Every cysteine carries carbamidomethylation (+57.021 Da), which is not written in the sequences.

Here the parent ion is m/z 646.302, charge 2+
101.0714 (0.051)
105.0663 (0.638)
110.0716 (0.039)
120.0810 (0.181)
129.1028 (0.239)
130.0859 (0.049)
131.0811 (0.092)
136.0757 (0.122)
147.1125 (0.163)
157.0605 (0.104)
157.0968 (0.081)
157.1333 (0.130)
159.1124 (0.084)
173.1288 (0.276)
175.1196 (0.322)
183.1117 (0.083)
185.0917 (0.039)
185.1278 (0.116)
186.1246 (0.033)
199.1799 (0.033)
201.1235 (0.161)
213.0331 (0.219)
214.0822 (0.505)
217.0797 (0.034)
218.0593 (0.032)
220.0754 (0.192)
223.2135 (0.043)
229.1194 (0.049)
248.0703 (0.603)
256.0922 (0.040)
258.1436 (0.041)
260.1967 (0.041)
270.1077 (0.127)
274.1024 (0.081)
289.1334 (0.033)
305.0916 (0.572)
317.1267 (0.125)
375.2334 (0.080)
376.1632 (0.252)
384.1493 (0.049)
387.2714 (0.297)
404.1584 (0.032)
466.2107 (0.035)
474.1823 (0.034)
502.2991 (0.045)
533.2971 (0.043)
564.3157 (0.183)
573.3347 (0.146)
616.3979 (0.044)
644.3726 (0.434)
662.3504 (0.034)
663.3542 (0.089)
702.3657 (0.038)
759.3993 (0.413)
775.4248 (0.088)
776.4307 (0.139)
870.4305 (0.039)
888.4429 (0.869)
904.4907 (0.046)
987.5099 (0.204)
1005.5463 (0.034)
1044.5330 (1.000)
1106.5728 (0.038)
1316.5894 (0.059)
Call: SCGVEDAADLVR (almost certain)
Formula: C51H86N16O21S | Monoisotopic mass: 1290.5874 Da | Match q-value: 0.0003 | From protein: cystathionine gamma-lyase (BJF96_g7760, A0A444RYF6) | Location: 382-393 | Precursor neutral mass: 1290.589 Da | Specificity: one end was not made by the enzyme | Order not shown by the fragments: S1-C2, L10-V11
Interpreted peaks:
- y_1, 175.1196
- y_3, 387.2714
- y_4, 502.2991
- y_5, 573.3347
- y_6, 644.3726
- y_7, 759.3993
- y_8, 888.4429
- y_9, 987.5099
- y_10, 1044.5330
- b_2, 248.0703
- b_3, 305.0916
- b_4, 404.1584
- y_8-H2O, 870.4305
- a_2, 220.0754
- a_4, 376.1632
- internal GV-CO, 129.1028
- internal GV, 157.0968
- internal VE-CO, 201.1235
- internal CG, 218.0593
- internal VE, 229.1194
- internal CGV, 317.1267

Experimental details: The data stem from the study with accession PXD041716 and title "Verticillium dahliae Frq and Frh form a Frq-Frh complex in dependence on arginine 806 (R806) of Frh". Origin (species): Verticillium dahliae JR2. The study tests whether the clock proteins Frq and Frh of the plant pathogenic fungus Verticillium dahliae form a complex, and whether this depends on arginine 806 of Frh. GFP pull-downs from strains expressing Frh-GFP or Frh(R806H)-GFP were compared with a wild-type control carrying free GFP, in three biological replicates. Conditions of this sample: strain: JR2; material: mycelium; medium: simulated xylem medium; time: 2 days; extract: GFP pull-down eluate. Enzyme used for proteolysis: trypsin. Note that the instrument was Q Exactive HF. Fragment peaks have been charge-reduced to 1+ wherever their charge could be determined.